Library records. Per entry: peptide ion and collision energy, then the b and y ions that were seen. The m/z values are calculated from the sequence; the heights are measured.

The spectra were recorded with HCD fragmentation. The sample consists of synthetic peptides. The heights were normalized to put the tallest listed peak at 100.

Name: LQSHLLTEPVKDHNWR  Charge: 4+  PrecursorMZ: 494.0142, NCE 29
175.119 5 y(1)
242.150 12 b(2)
290.166 2 b(5)++
306.654 6 y(4)++
351.186 15 y(8)+++
361.198 5 y(2)
364.167 4 y(5)++
397.232 1 b(7)++
428.215 22 y(6)++
461.753 2 b(8)++
466.241 18 b(4)
475.241 8 y(3)
477.749 10 y(7)++
526.275 100 y(8)++
548.958 18 y(13)+++
577.969 36 y(14)+++
579.325 18 b(5)
590.797 5 y(9)++
600.313 27 b(15)+++
612.300 22 y(4)
620.655 13 y(15)+++
641.320 35 y(10)++
692.409 6 b(6)
697.862 31 y(11)++
727.327 23 y(5)
754.404 24 y(12)++
793.457 4 b(7)
822.934 4 y(13)++
855.422 19 y(6)
922.499 1 b(8)
954.490 4 y(7)
1051.543 9 y(8)

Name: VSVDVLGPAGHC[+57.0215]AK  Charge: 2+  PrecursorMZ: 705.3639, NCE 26
147.113 4 y(1)
187.108 9 b(2)
218.150 2 y(2)
286.176 1 b(3)
378.181 5 y(3)
401.203 33 b(4)
500.271 15 b(5)
505.266 5 y(10)++
515.240 2 y(4)
562.779 9 y(11)++
572.261 6 y(5)
612.314 15 y(12)++
613.356 5 b(6)
655.830 11 y(13)++
670.377 4 b(7)
740.351 47 y(7)
797.372 100 y(8)
910.456 62 y(9)
1009.525 13 y(10)
1032.547 2 b(11)
1124.552 15 y(11)
1192.578 2 b(12)
1223.620 4 y(12)

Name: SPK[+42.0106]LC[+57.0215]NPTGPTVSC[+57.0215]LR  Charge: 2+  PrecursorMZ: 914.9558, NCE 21
175.119 17 y(1)
355.198 29 b(3)
448.234 6 y(3)
468.282 46 b(4)
535.266 36 y(4)
628.312 24 b(5)
634.334 6 y(5)
742.355 49 b(6)
822.913 22 y(14)++
832.435 31 y(7)
871.440 20 y(15)++
889.456 35 y(8)
940.456 11 b(8)
997.477 11 b(9)
1087.556 100 y(10)
1201.599 53 y(11)
1294.646 11 b(12)
1361.630 56 y(12)
1474.714 24 y(13)
1654.793 7 b(15)

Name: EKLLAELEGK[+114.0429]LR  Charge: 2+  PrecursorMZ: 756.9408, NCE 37
175.119 25 y(1)
258.145 19 b(2)
288.203 5 y(2)
371.229 45 b(3)
484.313 6 b(4)
587.362 32 y(4)
716.405 25 y(5)
829.489 45 y(6)
958.532 45 y(7)
1029.569 100 y(8)
1142.653 73 y(9)
1255.737 42 y(10)

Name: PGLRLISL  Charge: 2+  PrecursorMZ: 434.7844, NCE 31
132.102 37 y(1)
155.081 9 b(2)
212.637 7 b(4)++
219.134 44 y(2)
269.179 24 b(5)++
325.721 16 b(6)++
369.237 14 b(7)++
424.267 18 b(4)
537.351 41 b(5)
650.435 39 b(6)
714.487 19 y(6)
737.467 22 b(7)
771.509 100 y(7)